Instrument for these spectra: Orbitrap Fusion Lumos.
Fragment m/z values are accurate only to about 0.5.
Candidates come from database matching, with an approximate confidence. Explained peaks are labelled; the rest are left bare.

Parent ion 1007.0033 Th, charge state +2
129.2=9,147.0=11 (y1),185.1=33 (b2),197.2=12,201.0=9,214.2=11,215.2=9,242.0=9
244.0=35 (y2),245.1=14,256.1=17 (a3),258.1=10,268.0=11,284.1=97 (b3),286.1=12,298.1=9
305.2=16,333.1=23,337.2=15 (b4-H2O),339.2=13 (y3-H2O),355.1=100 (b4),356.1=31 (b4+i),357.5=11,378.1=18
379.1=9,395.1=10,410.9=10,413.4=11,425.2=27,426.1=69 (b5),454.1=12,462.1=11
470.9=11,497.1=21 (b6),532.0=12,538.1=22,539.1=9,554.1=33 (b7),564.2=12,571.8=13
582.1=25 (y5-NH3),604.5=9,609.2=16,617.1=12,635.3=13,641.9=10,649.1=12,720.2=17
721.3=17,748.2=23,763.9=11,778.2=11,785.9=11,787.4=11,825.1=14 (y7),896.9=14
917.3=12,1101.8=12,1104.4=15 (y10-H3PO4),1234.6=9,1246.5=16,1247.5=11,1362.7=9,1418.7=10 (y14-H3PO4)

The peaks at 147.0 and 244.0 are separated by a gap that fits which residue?
Taking the difference yields 97.0, in agreement with proline (P), residue mass 97.1.

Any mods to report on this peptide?
Yes, the peptide carries acetylation on the N-terminus and phosphorylation on S13.

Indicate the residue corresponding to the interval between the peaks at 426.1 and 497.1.
The gap equals 71.0 and corresponds to alanine (A), which has a residue mass of 71.0.

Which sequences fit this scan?
1. [Acetyl]-AAVAAAGAGEPLS[Phospho]PEELLPK	high, 99%

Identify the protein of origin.
Mitochondrial import receptor subunit TOM22 homolog (Tomm22, Q9CPQ3), residues 3 to 22.

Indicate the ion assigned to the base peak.
m/z 355.1: b4, the first 4 residues (AAVA), charge 1+.

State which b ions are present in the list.
b2, b3, b4, b5, b6 and b7.